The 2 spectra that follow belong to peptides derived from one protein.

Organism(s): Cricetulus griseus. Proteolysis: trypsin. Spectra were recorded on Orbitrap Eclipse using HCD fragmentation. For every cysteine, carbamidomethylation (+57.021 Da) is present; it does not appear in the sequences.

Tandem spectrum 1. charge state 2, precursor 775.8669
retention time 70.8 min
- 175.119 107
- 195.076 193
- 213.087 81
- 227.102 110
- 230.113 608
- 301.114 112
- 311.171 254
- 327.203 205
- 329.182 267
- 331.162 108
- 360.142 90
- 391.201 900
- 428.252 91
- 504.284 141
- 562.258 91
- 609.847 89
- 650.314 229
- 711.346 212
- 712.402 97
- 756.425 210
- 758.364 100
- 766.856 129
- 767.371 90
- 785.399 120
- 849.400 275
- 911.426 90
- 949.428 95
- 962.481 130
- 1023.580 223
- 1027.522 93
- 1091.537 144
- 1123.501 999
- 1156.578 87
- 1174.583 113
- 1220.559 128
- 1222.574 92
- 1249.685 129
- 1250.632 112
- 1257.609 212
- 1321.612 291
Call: TQTEEITEDIPM[+15.9949]K [high]
Peak identities:
b2-NH3: 213.087
b2: 230.113
y3-CH4SO: 327.203
b3: 331.162
int(TEE): 360.142
y3: 391.201
y4: 504.284
p-H2O²⁺: 766.856
y7-CH4SO: 785.399
y7: 849.400
y8: 962.481
y9-CH4SO: 1027.522
y9: 1091.537
y10-CH4SO: 1156.578
y10: 1220.559
y11: 1321.612
Another precursor seems to contribute: LSQVPDNFPDYQK, charge 2, m/z 775.87; its peaks: b3 329.182, b4 428.252, y5 650.314, y7 911.426, y9 1123.501, y10 1222.574

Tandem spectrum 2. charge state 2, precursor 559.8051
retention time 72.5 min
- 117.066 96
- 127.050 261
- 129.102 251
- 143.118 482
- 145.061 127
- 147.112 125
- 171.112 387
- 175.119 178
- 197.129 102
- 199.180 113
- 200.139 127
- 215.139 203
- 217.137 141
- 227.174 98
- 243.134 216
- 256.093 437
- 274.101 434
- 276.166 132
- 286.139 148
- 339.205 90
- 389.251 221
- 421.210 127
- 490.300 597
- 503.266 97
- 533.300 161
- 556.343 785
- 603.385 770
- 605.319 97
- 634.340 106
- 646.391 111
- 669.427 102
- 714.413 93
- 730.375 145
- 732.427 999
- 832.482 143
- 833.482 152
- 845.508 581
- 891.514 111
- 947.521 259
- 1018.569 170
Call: GSELELTLTR [high]
Peak identities:
a2: 117.066
b2-H2O: 127.050
b2: 145.061
y1: 175.119
int(LT-H2O): 197.129
int(LT): 215.139
int(EL): 243.134
b3-H2O: 256.093
b3: 274.101
y2: 276.166
y3: 389.251
y4: 490.300
y5: 603.385
y6-H2O: 714.413
y6: 732.427
y7: 845.508
Another precursor seems to contribute: VADYIPQLAK, charge 2, m/z 559.32; its peaks: y1 147.112, b2 171.112, b3 286.139, y5 556.343, y6 669.427, y8 947.521

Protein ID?
Isoleucine--tRNA ligase, cytoplasmic (Iars1, G3HP24).

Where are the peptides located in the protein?
GSELELTLTR (1062-1071), TQTEEITEDIPMK (1232-1244).

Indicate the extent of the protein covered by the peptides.
The peptides cover 23 of the 1262 residues, i.e. 2%.